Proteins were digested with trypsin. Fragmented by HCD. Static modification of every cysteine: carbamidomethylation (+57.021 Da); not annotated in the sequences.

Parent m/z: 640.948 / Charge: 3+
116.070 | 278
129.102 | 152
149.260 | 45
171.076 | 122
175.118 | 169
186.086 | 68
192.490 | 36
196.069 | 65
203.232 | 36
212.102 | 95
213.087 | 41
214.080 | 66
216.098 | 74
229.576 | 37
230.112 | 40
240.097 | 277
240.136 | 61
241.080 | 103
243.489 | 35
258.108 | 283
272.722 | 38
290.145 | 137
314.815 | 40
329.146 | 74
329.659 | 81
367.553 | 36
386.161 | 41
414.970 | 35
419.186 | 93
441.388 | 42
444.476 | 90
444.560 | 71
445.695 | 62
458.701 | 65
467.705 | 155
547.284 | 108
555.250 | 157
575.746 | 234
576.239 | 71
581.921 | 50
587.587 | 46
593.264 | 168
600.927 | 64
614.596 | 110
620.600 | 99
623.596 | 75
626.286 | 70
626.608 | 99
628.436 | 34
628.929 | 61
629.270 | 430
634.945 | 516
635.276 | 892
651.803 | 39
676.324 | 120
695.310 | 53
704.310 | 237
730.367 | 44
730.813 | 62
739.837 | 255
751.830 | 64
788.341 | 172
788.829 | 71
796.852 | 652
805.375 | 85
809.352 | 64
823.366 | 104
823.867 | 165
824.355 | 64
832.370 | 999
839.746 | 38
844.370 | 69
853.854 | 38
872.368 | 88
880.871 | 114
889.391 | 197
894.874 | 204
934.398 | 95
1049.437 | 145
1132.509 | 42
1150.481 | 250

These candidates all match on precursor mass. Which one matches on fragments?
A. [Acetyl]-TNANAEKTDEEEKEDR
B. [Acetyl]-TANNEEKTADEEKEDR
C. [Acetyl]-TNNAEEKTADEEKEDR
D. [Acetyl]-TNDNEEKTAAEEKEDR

Candidate A. Matched b and y ion counts: 19 for A, 11 for B, 11 for C and 10 for D.

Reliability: firm, 99%
Fragment annotation: 832.370: y(14)^2 | 635.276: parent-NH3^3 | 796.852: y(13)^2 | 634.945: parent-H2O^3 | 258.108: b(2) | 116.070: a(1) | 240.097: b(2)-H2O | 739.837: y(12)^2 | 1150.481: y(9) | 704.310: y(11)^2 | 575.746: y(9)^2 | 889.391: y(15)^2 | 788.341: y(6)-NH3 | 175.118: y(1) | 593.264: y(15)^3 | 823.867: y(14)-NH3^2 | 555.250: y(14)^3 | 467.705: y(7)^2 | 1049.437: y(8) | 290.145: y(2) | 676.324: y(5) | 880.871: y(15)-NH3^2 | 547.284: y(4) | 823.366: y(14)-H2O^2 | 241.080: b(2)-NH3 | 934.398: y(7) | 419.186: y(3) | 805.375: y(6) | 329.659: y(5)-H2O^2 | 329.146: b(3) | 186.086: NA internal | 458.701: y(7)-H2O^2 | 751.830: b(13)^2 | 695.310: y(11)-H2O^2 | 230.112: a(2)